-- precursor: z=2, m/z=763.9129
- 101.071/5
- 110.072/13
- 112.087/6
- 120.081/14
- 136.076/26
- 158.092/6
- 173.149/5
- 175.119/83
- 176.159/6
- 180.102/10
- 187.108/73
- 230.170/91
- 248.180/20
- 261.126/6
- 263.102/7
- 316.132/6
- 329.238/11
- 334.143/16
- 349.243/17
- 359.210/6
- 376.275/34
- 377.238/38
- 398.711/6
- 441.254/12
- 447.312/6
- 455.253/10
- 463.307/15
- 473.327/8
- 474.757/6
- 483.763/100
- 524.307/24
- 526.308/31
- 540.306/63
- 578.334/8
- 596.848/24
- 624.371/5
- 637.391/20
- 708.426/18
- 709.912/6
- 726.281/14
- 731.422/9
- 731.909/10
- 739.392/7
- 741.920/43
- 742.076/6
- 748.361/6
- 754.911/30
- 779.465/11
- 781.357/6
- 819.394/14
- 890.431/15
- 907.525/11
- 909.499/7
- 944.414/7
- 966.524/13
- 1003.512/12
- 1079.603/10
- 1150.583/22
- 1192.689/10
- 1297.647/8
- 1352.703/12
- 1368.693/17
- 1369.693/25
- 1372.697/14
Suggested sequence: [+229.1629]-FFLAAQTTQDR (99%)
Monoisotopic mass: 1525.8092 Da
Precursor error: +1.4 ppm
Share of listed intensity explained: 38%
Backbone bonds with an ion: 7 of 10
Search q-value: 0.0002
Residues the ladder does not order: T7-D10
Annotated peaks: 101.071 -> imm Q; 112.087 -> imm R-NH3; 120.081 -> imm F; 158.092 -> y1-NH3; 175.119 -> y1; 230.170 -> cleaved tag; 349.243 -> a1; 377.238 -> b1; 524.307 -> b2; 637.391 -> b3; 708.426 -> b4; 748.361 -> y6; 754.911 -> precursor-H2O^2; 779.465 -> b5; 819.394 -> y7; 890.431 -> y8; 907.525 -> b6; 1003.512 -> y9; 1150.583 -> y10; 1352.703 -> b10

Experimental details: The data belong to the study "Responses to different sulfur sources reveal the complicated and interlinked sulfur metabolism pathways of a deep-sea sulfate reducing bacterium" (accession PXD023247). Source organism: Oceanidesulfovibrio marinus. Experimental condition: run type: fraction series; strain: CS1; material: cells. Digestion was done with trypsin. The spectra come from Q Exactive Plus, and fragmentation was by HCD.